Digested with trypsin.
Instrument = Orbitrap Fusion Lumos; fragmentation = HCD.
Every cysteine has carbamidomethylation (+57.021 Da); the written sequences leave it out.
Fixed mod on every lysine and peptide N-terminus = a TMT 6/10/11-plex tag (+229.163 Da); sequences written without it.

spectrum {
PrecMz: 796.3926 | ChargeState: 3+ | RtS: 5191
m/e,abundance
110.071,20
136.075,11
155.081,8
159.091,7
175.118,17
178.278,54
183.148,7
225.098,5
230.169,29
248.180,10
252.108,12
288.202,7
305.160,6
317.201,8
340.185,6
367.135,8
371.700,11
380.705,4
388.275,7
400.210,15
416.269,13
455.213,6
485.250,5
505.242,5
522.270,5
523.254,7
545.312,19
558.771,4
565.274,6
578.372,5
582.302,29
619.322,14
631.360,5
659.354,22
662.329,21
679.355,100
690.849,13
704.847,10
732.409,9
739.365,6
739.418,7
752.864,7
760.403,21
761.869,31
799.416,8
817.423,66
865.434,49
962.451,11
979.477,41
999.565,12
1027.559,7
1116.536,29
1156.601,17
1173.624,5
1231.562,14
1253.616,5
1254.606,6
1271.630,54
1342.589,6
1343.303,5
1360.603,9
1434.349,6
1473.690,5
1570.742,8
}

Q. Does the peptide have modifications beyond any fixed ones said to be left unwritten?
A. No modifications to list.

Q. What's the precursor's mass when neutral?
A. The m/z less the proton mass (1.00728), all multiplied by 3, is 2386.156 Da.

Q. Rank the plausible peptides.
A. SVENTGPLEDHNWPPYFR
Probability: 99%

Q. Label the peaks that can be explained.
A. {"110.071": "Imm-H", "136.075": "Imm-Y", "155.081": "internal GP", "159.091": "Imm-W", "175.118": "y1", "230.169": "intact tag", "252.108": "internal HN", "305.160": "y2-NH3", "317.201": "b1", "340.185": "y5^2+", "367.135": "internal DHN", "388.275": "a2", "416.269": "b2", "455.213": "internal PLED", "485.250": "y3", "505.242": "internal PPYF", "545.312": "b3", "558.771": "y8^2+", "565.274": "y4-NH3", "582.302": "y4", "631.360": "a4", "659.354": "b4", "662.329": "y5-NH3", "679.355": "y5", "704.847": "b11^2+", "732.409": "a5", "752.864": "b12-H2O^2+", "760.403": "b5", "761.869": "b12^2+", "799.416": "b6-H2O", "817.423": "b6", "865.434": "y6", "962.451": "y7-NH3", "979.477": "y7", "999.565": "a8", "1027.559": "b8", "1116.536": "y8", "1156.601": "b9", "1231.562": "y9", "1253.616": "b10-H2O", "1254.606": "b10-NH3", "1271.630": "b10", "1342.589": "y10-H2O", "1360.603": "y10", "1473.690": "y11", "1570.742": "y12"}

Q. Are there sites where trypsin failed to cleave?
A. None present.

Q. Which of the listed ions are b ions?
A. b1, b2, b3, b4, b5, b6, b8, b9, b10, b11 and b12.

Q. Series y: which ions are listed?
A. y1, y3, y4, y5, y6, y7, y8, y9, y10, y11 and y12.